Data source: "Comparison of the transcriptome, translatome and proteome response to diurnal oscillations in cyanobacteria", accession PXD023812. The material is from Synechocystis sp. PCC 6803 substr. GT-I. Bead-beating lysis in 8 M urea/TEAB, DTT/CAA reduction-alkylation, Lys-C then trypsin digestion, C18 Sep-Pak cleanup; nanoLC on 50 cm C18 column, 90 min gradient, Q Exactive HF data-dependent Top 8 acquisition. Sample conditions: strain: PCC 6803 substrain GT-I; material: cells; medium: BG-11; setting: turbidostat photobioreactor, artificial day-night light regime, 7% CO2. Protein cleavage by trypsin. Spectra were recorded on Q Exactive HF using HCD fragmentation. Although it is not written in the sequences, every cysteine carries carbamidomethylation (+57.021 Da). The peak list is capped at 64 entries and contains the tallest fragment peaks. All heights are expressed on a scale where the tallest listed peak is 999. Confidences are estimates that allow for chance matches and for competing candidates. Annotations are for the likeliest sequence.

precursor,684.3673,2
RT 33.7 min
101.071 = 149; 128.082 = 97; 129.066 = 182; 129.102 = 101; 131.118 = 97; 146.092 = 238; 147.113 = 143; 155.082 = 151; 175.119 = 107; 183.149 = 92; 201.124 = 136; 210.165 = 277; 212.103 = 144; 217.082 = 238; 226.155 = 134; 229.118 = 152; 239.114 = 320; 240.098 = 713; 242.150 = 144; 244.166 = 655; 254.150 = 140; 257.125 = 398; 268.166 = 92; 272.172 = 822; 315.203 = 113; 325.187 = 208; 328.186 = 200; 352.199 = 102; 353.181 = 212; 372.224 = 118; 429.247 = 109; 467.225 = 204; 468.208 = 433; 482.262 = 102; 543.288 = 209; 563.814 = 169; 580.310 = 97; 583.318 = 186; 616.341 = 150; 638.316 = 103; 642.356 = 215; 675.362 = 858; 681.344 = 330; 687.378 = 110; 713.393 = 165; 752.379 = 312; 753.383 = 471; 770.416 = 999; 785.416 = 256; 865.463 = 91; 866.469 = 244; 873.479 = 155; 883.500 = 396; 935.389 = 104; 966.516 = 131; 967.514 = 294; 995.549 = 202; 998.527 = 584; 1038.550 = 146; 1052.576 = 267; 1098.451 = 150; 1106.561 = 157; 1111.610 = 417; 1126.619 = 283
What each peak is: 147.113 = y1; 244.166 = y2; 315.203 = y3; 429.247 = y4; 543.288 = y5; 642.356 = y6; 713.393 = y7; 770.416 = y8; 883.500 = y9; 998.527 = y10; 1111.610 = y11; 257.125 = b2; 129.102 = y1-18; 226.155 = y2-18; 753.383 = y8-17; 866.469 = y9-17; 239.114 = b2-18; 240.098 = b2-17; 352.199 = b3-18; 353.181 = b3-17; 467.225 = b4-18; 468.208 = b4-17; 580.310 = b5-18; 638.316 = b6-17; 1106.561 = b11-18; 101.071 = a1; 675.362 = precursor-18^2+; 129.066 = internal GA; 201.124 = internal ID-28; 229.118 = internal ID; 242.150 = internal QI
Hits:
1) QQIDLGAVNNAPK	0.99
Modified residues: none
Chemical formula: C58H98N18O20
Matched intensity: 59%
Backbone bonds with an ion: 11 of 12
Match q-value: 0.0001
Protein match: Acetazolamide conferring resistance protein zam (zam, Q46363)
Protein positions: 729-741
Likely also present: VDLATIAGTGPHGR (2+), giving 175.119 = y1; 328.186 = b3; 681.344 = y7; 752.379 = y8; 865.463 = y9; 966.516 = y10